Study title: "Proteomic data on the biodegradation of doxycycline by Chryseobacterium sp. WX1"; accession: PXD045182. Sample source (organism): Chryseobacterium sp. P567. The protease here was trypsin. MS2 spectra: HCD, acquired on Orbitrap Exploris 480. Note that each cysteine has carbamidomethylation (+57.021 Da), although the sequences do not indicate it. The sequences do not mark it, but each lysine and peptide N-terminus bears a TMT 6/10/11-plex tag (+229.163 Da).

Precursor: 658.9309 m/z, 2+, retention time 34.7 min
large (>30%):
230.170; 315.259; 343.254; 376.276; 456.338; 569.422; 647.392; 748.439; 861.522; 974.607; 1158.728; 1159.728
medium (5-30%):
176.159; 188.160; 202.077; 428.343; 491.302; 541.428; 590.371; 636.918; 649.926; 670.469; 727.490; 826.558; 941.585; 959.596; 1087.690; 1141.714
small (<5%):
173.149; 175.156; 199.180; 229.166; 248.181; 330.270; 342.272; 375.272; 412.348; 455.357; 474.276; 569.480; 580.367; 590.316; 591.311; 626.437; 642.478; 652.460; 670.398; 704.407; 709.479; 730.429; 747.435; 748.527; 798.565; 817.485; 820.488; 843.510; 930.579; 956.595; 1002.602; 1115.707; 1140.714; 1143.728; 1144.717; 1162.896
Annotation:
ion	m/z
y1	376.276
y2	491.302
y3	590.371
y4	647.392
y5	748.439
y6	861.522
y7	974.607
b1	343.254
b2	456.338
b3	569.422
b4	670.469
b5	727.490
b6	826.558
b7	941.585
y2-NH3	474.276
y5-H2O	730.429
y6-H2O	843.510
y7-H2O	956.595
b4-H2O	652.460
b5-H2O	709.479
a1	315.259
a2	428.343
a3	541.428
a4	642.478
a6	798.565
parent-H2O(2+)	649.926
tag ion	230.170
Candidates:
* IILTGVDK | 0.99
Formula: C55[13C]8H111N11[15N]2O16; Protein match: DUF4270 family protein (EU348_14990, A0A411DQ15); Neutral mass: 1315.847 Da